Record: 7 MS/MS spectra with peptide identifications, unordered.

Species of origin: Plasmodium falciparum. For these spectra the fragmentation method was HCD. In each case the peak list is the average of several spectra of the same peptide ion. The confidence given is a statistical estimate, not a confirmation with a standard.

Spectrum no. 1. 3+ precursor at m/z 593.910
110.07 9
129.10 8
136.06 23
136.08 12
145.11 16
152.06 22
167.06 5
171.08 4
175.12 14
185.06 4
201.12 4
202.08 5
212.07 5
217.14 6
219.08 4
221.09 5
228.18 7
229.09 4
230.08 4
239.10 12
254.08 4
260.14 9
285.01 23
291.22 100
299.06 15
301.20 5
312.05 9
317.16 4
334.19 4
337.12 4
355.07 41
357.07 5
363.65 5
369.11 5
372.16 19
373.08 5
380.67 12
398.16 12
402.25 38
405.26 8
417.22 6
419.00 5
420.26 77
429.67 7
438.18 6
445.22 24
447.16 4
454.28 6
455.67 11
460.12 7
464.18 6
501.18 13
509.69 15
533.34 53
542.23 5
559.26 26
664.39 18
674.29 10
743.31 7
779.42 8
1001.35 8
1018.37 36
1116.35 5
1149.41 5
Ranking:
1. (+144.10)-DGQNDS(+79.97)C(+57.02)DMLEK(+144.10) (prob. 99%)
Chemical formula: C61[13C]6H111N18[15N]2O30PS2
Fragment assignments: whole tag at 145.11 | internal-ND-CO at 202.08 | internal-ND at 230.08 | b1 at 260.14 | y1 at 291.22 | b2 at 317.16 | y2-H2O at 402.25 | a3 at 417.22 | y2 at 420.26 | b3 at 445.22 | y3 at 533.34 | b4-NH3 at 542.23 | b4 at 559.26 | y4 at 664.39 | b5 at 674.29 | b6-H3PO4 at 743.31 | y5 at 779.42 | b8-H3PO4 at 1018.37 | b8 at 1116.35 | b9-H3PO4 at 1149.41

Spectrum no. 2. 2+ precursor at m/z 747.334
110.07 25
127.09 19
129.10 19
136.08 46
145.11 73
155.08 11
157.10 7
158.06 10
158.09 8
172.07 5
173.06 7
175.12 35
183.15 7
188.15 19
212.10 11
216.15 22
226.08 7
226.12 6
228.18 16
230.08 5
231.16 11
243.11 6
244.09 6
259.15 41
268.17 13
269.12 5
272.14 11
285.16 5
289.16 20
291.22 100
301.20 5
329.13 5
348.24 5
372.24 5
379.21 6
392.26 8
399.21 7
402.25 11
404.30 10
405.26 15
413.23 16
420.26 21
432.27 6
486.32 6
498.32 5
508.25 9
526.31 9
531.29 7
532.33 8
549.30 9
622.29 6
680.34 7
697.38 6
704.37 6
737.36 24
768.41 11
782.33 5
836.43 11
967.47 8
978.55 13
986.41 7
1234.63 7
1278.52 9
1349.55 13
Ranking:
1. (+144.10)-AYENC(+57.02)FFENR (prob. 99%)
Chemical formula: C63[13C]3H92N17[15N]O20S
Fragment assignments: imm(Y) at 136.08 | whole tag at 145.11 | y1-NH3 at 158.09 | y1 at 175.12 | a1 at 188.15 | b1 at 216.15 | y2-NH3 at 272.14 | y2 at 289.16 | b2 at 379.21 | b3 at 508.25 | b4 at 622.29 | b5 at 782.33 | y7 at 986.41 | y9 at 1278.52

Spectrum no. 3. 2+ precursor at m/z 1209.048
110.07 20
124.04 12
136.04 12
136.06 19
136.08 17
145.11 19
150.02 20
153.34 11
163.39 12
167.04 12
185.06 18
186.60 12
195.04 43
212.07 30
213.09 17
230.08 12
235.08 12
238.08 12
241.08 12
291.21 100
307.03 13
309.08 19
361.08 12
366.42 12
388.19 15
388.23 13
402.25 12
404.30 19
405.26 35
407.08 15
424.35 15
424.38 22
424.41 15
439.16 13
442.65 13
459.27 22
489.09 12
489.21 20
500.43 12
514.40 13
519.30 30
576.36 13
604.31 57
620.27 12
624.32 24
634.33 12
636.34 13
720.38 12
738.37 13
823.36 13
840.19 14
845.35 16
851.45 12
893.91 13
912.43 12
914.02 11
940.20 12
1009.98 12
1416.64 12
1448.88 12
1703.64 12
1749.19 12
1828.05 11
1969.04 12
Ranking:
1. (+144.10)-ENVHNLDIDNNMDDDNNK(+144.10) (prob. 90%)
Chemical formula: C91[13C]6H153N29[15N]2O39S
Fragment assignments: imm(H) at 110.07 | whole tag at 145.11 | y1 at 291.21 | b2 at 388.19 | y2-NH3 at 388.23 | y2 at 405.26 | a3 at 459.27 | y3 at 519.30 | b4 at 624.32 | y4 at 634.33 | b5 at 738.37 | b6 at 851.45

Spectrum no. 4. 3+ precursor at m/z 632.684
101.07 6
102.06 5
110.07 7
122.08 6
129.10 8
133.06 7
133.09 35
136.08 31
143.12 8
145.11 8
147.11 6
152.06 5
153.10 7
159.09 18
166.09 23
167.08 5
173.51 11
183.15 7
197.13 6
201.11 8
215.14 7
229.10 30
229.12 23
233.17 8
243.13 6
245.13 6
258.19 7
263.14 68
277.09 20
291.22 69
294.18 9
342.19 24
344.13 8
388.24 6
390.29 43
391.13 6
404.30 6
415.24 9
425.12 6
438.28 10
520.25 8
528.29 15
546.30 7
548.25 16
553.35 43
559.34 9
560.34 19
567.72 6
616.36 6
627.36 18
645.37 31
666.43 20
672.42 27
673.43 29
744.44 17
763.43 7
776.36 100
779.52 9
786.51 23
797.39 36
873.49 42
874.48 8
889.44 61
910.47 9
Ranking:
1. (+144.10)-C(+57.02)GWLDIPMLLYVK(+144.10) (prob. 99%)
Chemical formula: C84[13C]6H142N18[15N]2O20S2
Fragment assignments: imm(Y) at 136.08 | whole tag at 145.11 | imm(W) at 159.09 | y1 at 291.22 | internal-IPM at 342.19 | y2 at 390.29 | a3 at 520.25 | b3 at 548.25 | y3 at 553.35 | y4 at 666.43 | b5 at 776.36 | y5 at 779.52 | b6 at 889.44

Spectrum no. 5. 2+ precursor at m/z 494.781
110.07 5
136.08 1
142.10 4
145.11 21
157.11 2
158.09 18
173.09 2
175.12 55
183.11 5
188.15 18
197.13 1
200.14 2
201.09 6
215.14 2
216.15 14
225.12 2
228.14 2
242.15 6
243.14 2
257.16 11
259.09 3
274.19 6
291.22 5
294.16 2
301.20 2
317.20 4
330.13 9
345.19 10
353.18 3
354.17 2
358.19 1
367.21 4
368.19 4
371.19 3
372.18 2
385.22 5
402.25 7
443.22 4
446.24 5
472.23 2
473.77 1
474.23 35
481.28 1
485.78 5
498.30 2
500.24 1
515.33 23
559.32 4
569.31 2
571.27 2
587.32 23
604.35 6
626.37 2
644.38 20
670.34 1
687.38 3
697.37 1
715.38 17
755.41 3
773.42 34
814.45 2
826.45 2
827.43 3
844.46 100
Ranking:
1. (+144.10)-AEELQVR (prob. 99%)
Chemical formula: C39[13C]3H73N12[15N]O14
Fragment assignments: whole tag at 145.11 | y1-H2O at 157.11 | y1-NH3 at 158.09 | y1 at 175.12 | a1 at 188.15 | internal-QV-CO at 200.14 | internal-EL-CO at 215.14 | b1 at 216.15 | internal-EL-H2O at 225.12 | internal-QV at 228.14 | internal-LQ at 242.15 | internal-EL at 243.14 | y2-NH3 at 257.16 | internal-EE at 259.09 | y2 at 274.19 | a2 at 317.20 | b2 at 345.19 | internal-ELQ-H2O at 353.18 | internal-EEL-H2O at 354.17 | internal-ELQ at 371.19 | internal-EEL at 372.18 | y3-NH3 at 385.22 | y3 at 402.25 | a3 at 446.24 | b3 at 474.23 | prec-H2O^2+ at 485.78 | y4-NH3 at 498.30 | internal-EELQ at 500.24 | y4 at 515.33 | a4 at 559.32 | b4-H2O at 569.31 | b4 at 587.32 | y5-H2O at 626.37 | y5 at 644.38 | a5 at 687.38 | b5-H2O at 697.37 | b5 at 715.38 | y6-H2O at 755.41 | y6 at 773.42 | b6 at 814.45

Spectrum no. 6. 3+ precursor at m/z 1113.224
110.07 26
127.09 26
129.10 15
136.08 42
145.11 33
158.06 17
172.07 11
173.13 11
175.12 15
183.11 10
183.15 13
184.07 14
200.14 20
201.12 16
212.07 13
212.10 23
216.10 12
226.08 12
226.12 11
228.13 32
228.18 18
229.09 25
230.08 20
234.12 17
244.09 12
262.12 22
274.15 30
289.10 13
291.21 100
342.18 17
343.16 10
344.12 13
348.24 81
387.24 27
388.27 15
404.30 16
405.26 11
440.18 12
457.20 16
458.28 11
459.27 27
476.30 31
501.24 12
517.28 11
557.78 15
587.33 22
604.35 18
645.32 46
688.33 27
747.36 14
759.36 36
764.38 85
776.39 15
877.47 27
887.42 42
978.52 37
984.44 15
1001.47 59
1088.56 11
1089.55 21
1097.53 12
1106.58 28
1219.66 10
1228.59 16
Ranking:
1. (+144.10)-EIEENQNINFSSILDNNIQTIC(+57.02)QQGK(+144.10) (prob. 99%)
Chemical formula: C135[13C]6H229N39[15N]2O50S
Fragment assignments: whole tag at 145.11 | internal-SI-CO at 173.13 | internal-SI-H2O at 183.11 | internal-NI-CO at 200.14 | internal-SI at 201.12 | internal-EN-CO at 216.10 | internal-EN-H2O at 226.08 | internal-NI at 228.13 | internal-NN at 229.09 | internal-DN at 230.08 | internal-NF-CO at 234.12 | internal-EN at 244.09 | internal-NF at 262.12 | b1 at 274.15 | internal-C(+57.02)Q at 289.10 | y1 at 291.21 | internal-NIN at 342.18 | internal-LDN at 343.16 | internal-DNN at 344.12 | y2 at 348.24 | b2 at 387.24 | internal-LDNN at 457.20 | y3-H2O at 458.28 | y3-NH3 at 459.27 | y3 at 476.30 | y4-NH3 at 587.33 | y4 at 604.35 | b4 at 645.32 | y5-NH3 at 747.36 | b5 at 759.36 | y5 at 764.38 | y6 at 877.47 | b6 at 887.42 | y7 at 978.52 | b7-NH3 at 984.44 | b7 at 1001.47 | y8-H2O at 1088.56 | y8-NH3 at 1089.55 | b8-NH3 at 1097.53 | y8 at 1106.58 | y9 at 1219.66 | b9 at 1228.59

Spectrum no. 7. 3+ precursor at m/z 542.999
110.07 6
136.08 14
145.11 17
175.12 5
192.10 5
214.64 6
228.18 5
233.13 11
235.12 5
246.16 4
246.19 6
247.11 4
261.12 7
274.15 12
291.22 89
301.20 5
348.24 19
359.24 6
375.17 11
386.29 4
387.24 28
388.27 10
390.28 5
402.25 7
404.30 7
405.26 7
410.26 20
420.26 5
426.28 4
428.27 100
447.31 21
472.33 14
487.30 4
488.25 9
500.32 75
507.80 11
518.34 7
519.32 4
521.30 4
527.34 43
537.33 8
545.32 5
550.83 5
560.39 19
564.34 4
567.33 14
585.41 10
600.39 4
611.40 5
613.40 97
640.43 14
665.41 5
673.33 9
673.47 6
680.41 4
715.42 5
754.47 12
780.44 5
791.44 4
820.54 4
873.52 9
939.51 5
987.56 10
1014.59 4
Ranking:
1. (+144.10)-EIILPYNLVHK(+144.10) (prob. 99%)
Chemical formula: C72[13C]6H127N17[15N]2O18
Fragment assignments: imm(H) at 110.07 | imm(Y) at 136.08 | whole tag at 145.11 | y2^2+ at 214.64 | internal-PY-CO at 233.13 | a1 at 246.16 | internal-PY at 261.12 | b1 at 274.15 | y1 at 291.22 | a2 at 359.24 | internal-PYN at 375.17 | b2 at 387.24 | y2-H2O at 410.26 | y2 at 428.27 | a3 at 472.33 | internal-ILPY at 487.30 | internal-LPYN at 488.25 | b3 at 500.32 | y7^2+ at 507.80 | y3 at 527.34 | prec-NH3^3+ at 537.33 | y8^2+ at 564.34 | a4 at 585.41 | b4 at 613.40 | y4 at 640.43 | y5 at 754.47 | b6 at 873.52 | b7 at 987.56 | y7 at 1014.59